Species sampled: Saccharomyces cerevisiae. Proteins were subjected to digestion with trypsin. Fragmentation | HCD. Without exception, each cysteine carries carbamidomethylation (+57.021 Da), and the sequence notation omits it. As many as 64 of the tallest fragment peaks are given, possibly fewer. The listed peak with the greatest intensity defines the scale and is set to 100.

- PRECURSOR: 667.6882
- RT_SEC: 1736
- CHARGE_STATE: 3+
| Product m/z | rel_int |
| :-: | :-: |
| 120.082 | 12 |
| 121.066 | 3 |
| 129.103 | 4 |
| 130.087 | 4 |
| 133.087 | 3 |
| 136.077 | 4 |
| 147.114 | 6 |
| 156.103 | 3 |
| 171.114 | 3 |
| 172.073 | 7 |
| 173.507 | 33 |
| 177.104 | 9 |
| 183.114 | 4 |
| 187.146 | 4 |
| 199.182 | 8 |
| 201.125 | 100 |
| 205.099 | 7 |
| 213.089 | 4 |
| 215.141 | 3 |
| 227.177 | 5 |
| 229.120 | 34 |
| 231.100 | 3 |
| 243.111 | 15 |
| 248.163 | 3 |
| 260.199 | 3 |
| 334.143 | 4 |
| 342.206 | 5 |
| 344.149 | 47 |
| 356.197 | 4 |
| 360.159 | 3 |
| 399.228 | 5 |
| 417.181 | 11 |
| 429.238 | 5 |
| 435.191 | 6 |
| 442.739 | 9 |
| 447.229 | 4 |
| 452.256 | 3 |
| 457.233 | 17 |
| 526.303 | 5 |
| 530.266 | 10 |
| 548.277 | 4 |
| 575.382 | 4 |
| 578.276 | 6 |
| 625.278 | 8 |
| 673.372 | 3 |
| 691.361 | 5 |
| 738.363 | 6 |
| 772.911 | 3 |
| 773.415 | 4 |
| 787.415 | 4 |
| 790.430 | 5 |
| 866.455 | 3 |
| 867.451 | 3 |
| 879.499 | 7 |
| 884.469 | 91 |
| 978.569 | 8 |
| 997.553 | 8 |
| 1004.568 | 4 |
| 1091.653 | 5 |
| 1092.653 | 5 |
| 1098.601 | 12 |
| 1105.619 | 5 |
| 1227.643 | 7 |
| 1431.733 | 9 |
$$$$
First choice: DIDLIGFETIPNFHELK
Posterior probability: 99%
PTMs: none | Formula: C93H141N21O28 | Intensity explained: 75% | Cleavages seen: 13 of 16 | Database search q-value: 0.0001 | Protein: Homocysteine S-methyltransferase 1 (MHT1, Q12525) | Residues: 165-181 | Precursor neutral mass: 2000.043 Da | Stretches of unproven order: D1-I2, G6-F7, H14-E15
Fragment matches: {"147.11": "y1", "260.20": "y2", "526.30": "y4", "673.37": "y5", "787.42": "y6", "884.47": "y7", "442.74": "y7 2+", "997.55": "y8", "1098.60": "y9", "1227.64": "y10", "1431.73": "y12", "772.91": "y13 2+", "229.12": "b2", "344.15": "b3", "457.23": "b4", "129.10": "y1-H2O", "130.09": "y1-NH3", "866.46": "y7-H2O", "201.13": "a2", "429.24": "a4", "171.11": "int IG", "177.10": "int GF-CO", "187.15": "int TI-CO", "199.18": "int LI-CO", "205.10": "int GF", "213.09": "int ET-H2O", "215.14": "int TI", "227.18": "int LI", "231.10": "int ET", "334.14": "int GFE", "342.21": "int IDL", "399.23": "int DLIG", "435.19": "int GFET", "447.23": "int IGFE", "625.28": "int PNFHE", "738.36": "int PNFHEL", "120.08": "imm(F)", "773.42": "y13 2+ M+1", "867.45": "y7-H2O M+1"}